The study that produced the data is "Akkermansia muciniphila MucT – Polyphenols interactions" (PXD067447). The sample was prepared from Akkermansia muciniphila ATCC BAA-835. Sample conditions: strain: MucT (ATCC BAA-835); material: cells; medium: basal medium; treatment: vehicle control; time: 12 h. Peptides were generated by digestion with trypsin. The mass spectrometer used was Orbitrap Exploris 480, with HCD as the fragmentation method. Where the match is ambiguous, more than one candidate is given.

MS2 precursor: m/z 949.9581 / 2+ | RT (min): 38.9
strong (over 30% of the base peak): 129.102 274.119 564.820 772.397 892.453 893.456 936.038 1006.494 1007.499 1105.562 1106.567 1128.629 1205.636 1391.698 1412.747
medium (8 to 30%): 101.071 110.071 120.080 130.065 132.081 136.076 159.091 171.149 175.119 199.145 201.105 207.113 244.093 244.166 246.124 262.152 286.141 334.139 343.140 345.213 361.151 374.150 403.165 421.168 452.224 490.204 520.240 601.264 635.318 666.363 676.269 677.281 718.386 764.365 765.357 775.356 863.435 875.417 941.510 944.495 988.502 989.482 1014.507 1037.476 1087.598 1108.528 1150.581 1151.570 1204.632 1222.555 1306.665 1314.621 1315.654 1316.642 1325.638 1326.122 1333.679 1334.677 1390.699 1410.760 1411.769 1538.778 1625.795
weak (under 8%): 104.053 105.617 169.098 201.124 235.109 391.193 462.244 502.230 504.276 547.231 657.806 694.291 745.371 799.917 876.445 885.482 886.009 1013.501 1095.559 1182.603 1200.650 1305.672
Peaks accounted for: y1 at 175.12, y3 at 452.22, y5 at 666.36, y7 at 892.45, y8 at 1007.50, y9 at 1106.57, y10 at 1205.64, y11 at 1334.68, y12 at 1391.70, y13 at 1538.78, y14 at 1625.80, b2 at 274.12, b3 at 361.15, b6 at 694.29, y7-NH3 at 875.42, y8-H2O at 989.48, y11-H2O at 1316.64, b3-H2O at 343.14, b4-H2O at 490.20, b5-H2O at 547.23, b6-H2O at 676.27, b7-H2O at 775.36, a2 at 246.12, int GEV at 286.14, immonium F at 120.08, immonium Y at 136.08, immonium W at 159.09, y7 13C at 893.46
Interpretation: SWSFGEVVN[+0.9840]PETINYR
Match confidence: more likely than not, 80%
Could also be: anything else (less likely, 20%)
Neutral mass: 1897.902 Da